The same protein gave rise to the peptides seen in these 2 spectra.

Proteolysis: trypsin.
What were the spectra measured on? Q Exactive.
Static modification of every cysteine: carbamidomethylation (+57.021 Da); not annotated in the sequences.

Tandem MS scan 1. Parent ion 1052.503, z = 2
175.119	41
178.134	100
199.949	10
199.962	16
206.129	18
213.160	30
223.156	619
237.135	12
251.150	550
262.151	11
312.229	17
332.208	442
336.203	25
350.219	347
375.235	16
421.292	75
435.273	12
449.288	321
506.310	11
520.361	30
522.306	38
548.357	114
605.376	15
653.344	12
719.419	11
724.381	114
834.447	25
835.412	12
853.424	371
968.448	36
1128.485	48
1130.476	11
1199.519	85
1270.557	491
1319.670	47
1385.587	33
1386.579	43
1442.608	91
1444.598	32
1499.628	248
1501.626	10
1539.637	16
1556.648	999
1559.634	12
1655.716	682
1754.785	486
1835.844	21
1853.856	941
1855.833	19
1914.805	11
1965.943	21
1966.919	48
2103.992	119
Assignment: HIVVVGGGDAACDEAMFLSR - confident, 99%
Peak identities: 175.119 y(1) | 262.151 y(2) | 375.235 y(3) | 522.306 y(4) | 653.344 y(5) | 724.381 y(6) | 853.424 y(7) | 968.448 y(8) | 1128.485 y(9) | 1199.519 y(10) | 1270.557 y(11) | 1385.587 y(12) | 1442.608 y(13) | 1499.628 y(14) | 1556.648 y(15) | 1655.716 y(16) | 1754.785 y(17) | 1853.856 y(18) | 251.150 b(2) | 350.219 b(3) | 449.288 b(4) | 548.357 b(5) | 605.376 b(6) | 719.419 b(8) | 834.447 b(9) | 835.412 y(7)-18 | 1835.844 y(18)-18 | 332.208 b(3)-18 | 223.156 a(2) | 421.292 a(4) | 520.361 a(5) | 2103.992 precursor | 213.160 internal-IV | 312.229 internal-IVV | 1386.579 y(12) isotope

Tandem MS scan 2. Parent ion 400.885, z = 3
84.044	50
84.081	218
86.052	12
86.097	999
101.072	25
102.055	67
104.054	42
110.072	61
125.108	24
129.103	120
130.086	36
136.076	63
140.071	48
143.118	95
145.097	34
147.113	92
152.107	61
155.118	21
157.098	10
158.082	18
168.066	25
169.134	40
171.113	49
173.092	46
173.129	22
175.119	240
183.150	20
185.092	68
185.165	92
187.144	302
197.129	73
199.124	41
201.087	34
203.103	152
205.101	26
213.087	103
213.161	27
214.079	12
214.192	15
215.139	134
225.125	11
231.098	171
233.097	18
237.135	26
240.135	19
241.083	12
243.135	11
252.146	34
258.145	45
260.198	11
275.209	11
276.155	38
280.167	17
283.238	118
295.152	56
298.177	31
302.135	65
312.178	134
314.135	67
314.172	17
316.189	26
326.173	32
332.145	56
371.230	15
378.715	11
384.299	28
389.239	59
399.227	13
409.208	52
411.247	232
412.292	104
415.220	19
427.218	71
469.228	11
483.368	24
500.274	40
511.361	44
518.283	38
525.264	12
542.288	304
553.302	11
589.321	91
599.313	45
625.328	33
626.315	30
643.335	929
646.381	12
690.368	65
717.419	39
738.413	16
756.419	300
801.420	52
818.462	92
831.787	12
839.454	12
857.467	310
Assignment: LTETITMVHR - confident, 99%
Peak identities: 175.119 y(1) | 312.178 y(2) | 411.247 y(3) | 542.288 y(4) | 643.335 y(5) | 756.419 y(6) | 378.715 y(6)^2+ | 857.467 y(7) | 215.139 b(2) | 295.152 y(2)-17 | 525.264 y(4)-17 | 625.328 y(5)-18 | 738.413 y(6)-18 | 839.454 y(7)-18 | 197.129 b(2)-18 | 326.173 b(3)-18 | 427.218 b(4)-18 | 187.144 a(2) | 316.189 a(3) | 203.103 internal-TE-28 | 205.101 internal-TM-28 | 213.087 internal-TE-18 | 231.098 internal-TE | 233.097 internal-TM | 237.135 internal-VH | 314.135 internal-TET-18 | 332.145 internal-TET | 84.044 imm E-18 | 86.097 imm L/I | 102.055 imm E | 104.054 imm M | 110.072 imm H

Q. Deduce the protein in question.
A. Thioredoxin reductase (trxB, A0A0B7GWQ5, Treponema phagedenis).

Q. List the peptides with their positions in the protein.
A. HIVVVGGGDAACDEAMFLSR (146-165), LTETITMVHR (166-175).

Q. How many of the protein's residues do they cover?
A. 10%, that is 30 of 307 residues.